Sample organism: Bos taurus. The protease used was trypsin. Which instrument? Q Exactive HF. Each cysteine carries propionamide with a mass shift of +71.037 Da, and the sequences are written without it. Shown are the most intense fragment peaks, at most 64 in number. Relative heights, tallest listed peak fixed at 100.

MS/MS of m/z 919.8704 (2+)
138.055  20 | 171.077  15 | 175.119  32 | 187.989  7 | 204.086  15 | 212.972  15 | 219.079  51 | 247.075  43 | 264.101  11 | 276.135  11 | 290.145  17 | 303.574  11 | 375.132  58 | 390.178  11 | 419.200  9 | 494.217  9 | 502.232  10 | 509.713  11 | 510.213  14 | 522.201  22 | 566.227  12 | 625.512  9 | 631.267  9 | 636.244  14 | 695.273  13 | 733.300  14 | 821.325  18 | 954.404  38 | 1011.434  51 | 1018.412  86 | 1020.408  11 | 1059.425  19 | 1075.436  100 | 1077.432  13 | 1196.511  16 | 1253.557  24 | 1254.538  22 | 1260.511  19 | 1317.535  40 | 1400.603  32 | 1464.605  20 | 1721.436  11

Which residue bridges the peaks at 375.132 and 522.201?
Observed difference: 147.069. Matching residue: phenylalanine (F). Residue mass: 147.068.

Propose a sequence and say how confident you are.
DMQFGGQGPPEEM(+15.99)EDR (confidence 99%)

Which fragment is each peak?
175.119: y1 | 290.145: y2 | 566.227: y4 | 695.273: y5 | 1018.412: y8 | 509.713: y8^2 | 1075.436: y9 | 1260.511: y11 | 1317.535: y12 | 1464.605: y13 | 247.075: b2 | 375.132: b3 | 522.201: b4 | 636.244: b6 | 821.325: b8 | 631.267: y5-CH4SO | 1011.434: y9-CH4SO | 1196.511: y11-CH4SO | 1400.603: y13-CH4SO | 219.079: a2 | 276.135: internal QF | 390.178: internal QFGG

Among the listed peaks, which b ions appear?
b2, b3, b4, b6 and b8.

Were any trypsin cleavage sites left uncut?
No site was missed.

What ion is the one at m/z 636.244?
Peak m/z 636.244 -> b6: the first 6 residues (DMQFGG), charge 1+.